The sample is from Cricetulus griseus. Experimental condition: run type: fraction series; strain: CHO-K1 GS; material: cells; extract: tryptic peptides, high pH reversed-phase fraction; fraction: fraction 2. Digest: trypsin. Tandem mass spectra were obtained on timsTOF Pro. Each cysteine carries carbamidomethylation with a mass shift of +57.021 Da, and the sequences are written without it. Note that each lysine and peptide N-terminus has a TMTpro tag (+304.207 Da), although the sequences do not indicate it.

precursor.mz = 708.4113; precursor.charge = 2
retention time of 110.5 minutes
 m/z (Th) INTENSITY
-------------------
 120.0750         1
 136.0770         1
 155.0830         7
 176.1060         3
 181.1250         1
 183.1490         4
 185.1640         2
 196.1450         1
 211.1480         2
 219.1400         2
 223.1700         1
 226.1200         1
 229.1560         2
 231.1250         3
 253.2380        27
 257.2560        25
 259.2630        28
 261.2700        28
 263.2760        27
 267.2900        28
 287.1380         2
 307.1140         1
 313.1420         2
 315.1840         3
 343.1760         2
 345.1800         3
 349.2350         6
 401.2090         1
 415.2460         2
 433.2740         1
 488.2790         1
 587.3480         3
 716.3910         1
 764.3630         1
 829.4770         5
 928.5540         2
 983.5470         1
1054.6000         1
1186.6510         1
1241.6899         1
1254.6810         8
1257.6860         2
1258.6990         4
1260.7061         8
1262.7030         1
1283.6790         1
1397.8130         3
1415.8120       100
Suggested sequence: GAGPLEVLAER (high)
Modifications: only the fixed ones; Monoisotopic mass: 1414.8105 Da; Matched intensity: 33%; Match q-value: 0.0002; Protein: [F-actin]-monooxygenase MICAL1 (Mical1, A0A9J7JDS3); Protein positions: 426-436; Neutral mass: 1414.808 Da
Explained peaks:
488.2790 → y4
716.3910 → y6
415.2460 → y7++
983.5470 → y9
1054.6000 → y10
433.2740 → b2
587.3480 → b4
829.4770 → b6
928.5540 → b7
1241.6899 → b10
287.1380 → y2-NH3
1415.8120 → p